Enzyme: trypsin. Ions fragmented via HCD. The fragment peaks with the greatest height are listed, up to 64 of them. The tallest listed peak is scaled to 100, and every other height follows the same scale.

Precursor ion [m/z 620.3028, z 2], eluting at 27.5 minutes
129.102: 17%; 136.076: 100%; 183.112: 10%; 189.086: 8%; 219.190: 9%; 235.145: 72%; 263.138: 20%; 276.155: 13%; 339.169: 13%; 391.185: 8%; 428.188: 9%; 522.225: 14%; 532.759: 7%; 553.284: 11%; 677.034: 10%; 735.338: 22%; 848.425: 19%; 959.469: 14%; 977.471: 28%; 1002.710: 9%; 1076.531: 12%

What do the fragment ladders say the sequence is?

Precursor: m/z 620.3028; charge: 2+; neutral mass: 1238.591 Da.

Stepping through the y ions from the C-terminus, beginning from water plus a proton (19.018):
y2 276.155: +257.137 = a gap that fits E + K, or R + T (order open)
y3 391.185: +115.030 = D
y4 522.225: +131.040 = M
y6 735.338: +213.113 = a gap that fits G + R, or N + V (order open)
y7 848.425: +113.087 = L/I
y8 977.471: +129.046 = E
y9 1076.531: +99.060 = V
Between the last y ion and the whole peptide (MH+): 163.07 = Y

Together the steps give YVEL[gap 213.113]MD[gap 257.137], with each open stretch written as its mass. I and L are not distinguished.

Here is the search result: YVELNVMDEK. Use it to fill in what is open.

NV weighs 213.111, for the gap of 213.113.
EK weighs 257.138, for the gap of 257.137.
Total: 1238.585 Da calculated, 1238.591 Da from the precursor.

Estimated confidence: very strong
Labelled peaks: y1-H2O at 129.102 | immonium Y at 136.076 | a2 at 235.145 | b2 at 263.138 | y2 at 276.155 | y3 at 391.185 | y4 at 522.225 | y6 at 735.338 | y7 at 848.425 | y8-H2O at 959.469 | y8 at 977.471 | y9 at 1076.531